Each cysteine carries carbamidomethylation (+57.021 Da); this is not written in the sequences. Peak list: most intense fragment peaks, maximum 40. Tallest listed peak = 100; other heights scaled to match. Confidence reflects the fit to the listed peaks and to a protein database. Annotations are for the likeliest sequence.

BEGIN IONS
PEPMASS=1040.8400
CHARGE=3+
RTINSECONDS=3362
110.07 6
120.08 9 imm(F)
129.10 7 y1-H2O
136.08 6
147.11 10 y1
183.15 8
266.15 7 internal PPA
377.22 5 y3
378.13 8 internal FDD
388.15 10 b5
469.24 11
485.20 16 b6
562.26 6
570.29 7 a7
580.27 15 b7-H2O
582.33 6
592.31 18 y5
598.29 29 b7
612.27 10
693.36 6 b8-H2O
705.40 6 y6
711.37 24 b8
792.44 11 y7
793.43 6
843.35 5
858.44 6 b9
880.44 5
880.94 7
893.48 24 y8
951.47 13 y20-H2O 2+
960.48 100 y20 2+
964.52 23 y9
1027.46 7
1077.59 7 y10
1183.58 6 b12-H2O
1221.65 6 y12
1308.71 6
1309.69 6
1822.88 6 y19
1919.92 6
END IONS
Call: (+42.01)-SGSGGPLLFDDLPPASSGDSGSLATSISQMVK - 0.99
Mass error: +0.4 ppm; Intensity explained: 79%; Bond coverage: 16 of 31; Source protein: Integrin-linked kinase-associated serine/threonine phosphatase 2C (ILKAP, Q9H0C8); Observed mass: 3119.498 Da; Stretches of unproven order: S1-G5, D10-L12, P14-S20, G21-S22, S28-Q29, M30-V31

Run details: The specimen is from Homo sapiens. The data were collected using HCD fragmentation.